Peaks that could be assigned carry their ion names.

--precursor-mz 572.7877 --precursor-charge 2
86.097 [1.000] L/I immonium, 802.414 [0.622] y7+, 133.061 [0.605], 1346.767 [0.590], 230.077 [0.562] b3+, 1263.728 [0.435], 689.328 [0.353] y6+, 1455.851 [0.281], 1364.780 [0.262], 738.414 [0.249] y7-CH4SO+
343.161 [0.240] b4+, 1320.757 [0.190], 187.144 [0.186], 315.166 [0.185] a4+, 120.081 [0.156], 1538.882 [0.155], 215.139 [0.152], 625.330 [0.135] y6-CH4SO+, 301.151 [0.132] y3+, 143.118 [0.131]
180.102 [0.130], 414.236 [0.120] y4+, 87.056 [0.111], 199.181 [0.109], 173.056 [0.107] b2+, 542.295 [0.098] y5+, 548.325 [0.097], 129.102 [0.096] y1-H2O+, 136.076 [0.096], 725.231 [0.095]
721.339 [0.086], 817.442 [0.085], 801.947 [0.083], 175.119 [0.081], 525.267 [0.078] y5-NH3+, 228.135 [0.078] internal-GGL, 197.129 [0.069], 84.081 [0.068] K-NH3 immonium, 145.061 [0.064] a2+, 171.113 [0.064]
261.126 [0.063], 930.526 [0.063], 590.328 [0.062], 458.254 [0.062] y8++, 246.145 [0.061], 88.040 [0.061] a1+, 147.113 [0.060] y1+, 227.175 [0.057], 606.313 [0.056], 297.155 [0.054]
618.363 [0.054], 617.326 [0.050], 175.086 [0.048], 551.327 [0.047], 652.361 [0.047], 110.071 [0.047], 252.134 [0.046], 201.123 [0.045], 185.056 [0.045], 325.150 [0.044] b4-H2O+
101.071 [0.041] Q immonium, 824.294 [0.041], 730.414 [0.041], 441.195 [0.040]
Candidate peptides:
- DGGLLM[+15.9949]QLD[-18.0106]GK: 0.85
Mods: oxidation on M6 and dehydration on D9
Molecular formula: C48H81N13O17S
Theoretical neutral mass: 1143.5594 Da
Explained intensity: 46%
Bonds covered: 8 of 10
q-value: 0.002
Neutral mass: 1143.561 Da

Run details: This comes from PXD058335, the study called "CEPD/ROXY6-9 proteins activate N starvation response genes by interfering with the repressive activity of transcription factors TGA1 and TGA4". Sample from Arabidopsis thaliana. The sample: strain: Col-0; material: root; treatment: biotin 150 µM, 1 h; extract: streptavidin pull-down of biotinylated proteins. Digested with trypsin. Spectra were acquired on Q Exactive HF. Note that fragments of known charge are reported as if singly charged.